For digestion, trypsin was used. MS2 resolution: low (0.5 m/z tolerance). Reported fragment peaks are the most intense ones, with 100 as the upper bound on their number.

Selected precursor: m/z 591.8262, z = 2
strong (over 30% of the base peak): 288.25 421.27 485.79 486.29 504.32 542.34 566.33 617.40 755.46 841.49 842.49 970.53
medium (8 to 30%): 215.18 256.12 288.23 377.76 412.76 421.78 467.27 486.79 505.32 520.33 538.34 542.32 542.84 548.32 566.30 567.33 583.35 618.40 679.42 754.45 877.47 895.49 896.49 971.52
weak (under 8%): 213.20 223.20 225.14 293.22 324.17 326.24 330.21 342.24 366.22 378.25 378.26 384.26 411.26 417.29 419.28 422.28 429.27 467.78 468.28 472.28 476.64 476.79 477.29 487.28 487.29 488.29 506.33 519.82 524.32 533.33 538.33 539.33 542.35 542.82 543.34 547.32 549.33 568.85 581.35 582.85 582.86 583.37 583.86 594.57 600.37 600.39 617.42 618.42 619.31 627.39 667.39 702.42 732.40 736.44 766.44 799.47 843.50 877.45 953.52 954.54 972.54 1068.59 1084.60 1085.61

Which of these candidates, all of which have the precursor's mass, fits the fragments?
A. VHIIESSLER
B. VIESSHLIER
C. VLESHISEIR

C. b and y ions with a match: 5 for A, 14 for B and 18 for C.

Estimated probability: 0.99
Peak identities: y2 (288.25), y3 (417.29), y4 (504.32), y5 (617.40), y6 (754.45), y6(2+) (377.76), y7 (841.49), y7(2+) (421.27), y8 (970.53), y8(2+) (485.79), y9(2+) (542.34), b2 (213.20), b3 (342.24), b4 (429.27), b5 (566.33), b6 (679.42), b7 (766.44), b8 (895.49), y5-NH3 (600.37), y6-H2O (736.44), y8-NH3 (953.52), b3-H2O (324.17), b4-H2O (411.26), b5-H2O (548.32), b8-H2O (877.47), a5 (538.34), y4 iso1 (505.32), b5-H2O iso1 (549.33), b5 iso1 (567.33), y7 iso1 (842.49), y8 iso1 (971.52)